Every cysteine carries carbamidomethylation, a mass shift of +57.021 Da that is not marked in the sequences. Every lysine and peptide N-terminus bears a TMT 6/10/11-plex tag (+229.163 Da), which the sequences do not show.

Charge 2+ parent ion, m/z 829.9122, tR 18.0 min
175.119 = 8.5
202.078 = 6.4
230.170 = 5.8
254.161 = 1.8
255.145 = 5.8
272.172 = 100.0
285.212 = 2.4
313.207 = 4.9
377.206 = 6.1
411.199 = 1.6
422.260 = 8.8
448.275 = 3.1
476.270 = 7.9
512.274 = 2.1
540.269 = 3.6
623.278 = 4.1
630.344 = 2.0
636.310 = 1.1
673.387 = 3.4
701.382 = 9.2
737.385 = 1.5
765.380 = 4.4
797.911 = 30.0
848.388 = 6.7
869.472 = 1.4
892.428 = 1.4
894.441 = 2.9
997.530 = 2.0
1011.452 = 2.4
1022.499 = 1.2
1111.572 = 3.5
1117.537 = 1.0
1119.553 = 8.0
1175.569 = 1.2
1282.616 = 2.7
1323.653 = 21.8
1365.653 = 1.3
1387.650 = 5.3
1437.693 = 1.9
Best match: M[+15.9949]YPGAPAQNPDPR, 99%
Intensity explained: 84%; Cleavages seen: 7 of 12; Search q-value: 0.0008; Order not fixed by the main ion series: G4-A5, P6-N9, P10-D11
Peak labels: 175.119 = y1 | 272.172 = y2 | 894.441 = y8 | 1022.499 = y10 | 1119.553 = y11 | 1282.616 = y12 | 377.206 = b1 | 540.269 = b2 | 765.380 = b5 | 1175.569 = b9 | 1387.650 = b11 | 254.161 = y2-H2O | 255.145 = y2-NH3 | 476.270 = b2-CH4SO | 630.344 = b4-CH4SO | 701.382 = b5-CH4SO | 869.472 = b7-CH4SO | 997.530 = b8-CH4SO | 1111.572 = b9-CH4SO | 1323.653 = b11-CH4SO | 512.274 = a2 | 737.385 = a5 | 797.911 = precursor-CH4SO²⁺ | 411.199 = internal-PAQN | 623.278 = internal-PAQNPD | 230.170 = tag ion

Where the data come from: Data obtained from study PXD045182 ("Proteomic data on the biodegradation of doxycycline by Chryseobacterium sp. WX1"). Taxon: Chryseobacterium sp. P567. The sample: strain: WX1; material: cells; time: 24 h; medium: doxycycline degradation medium. The proteins had been digested by trypsin. Recorded with HCD fragmentation (instrument: Orbitrap Exploris 480).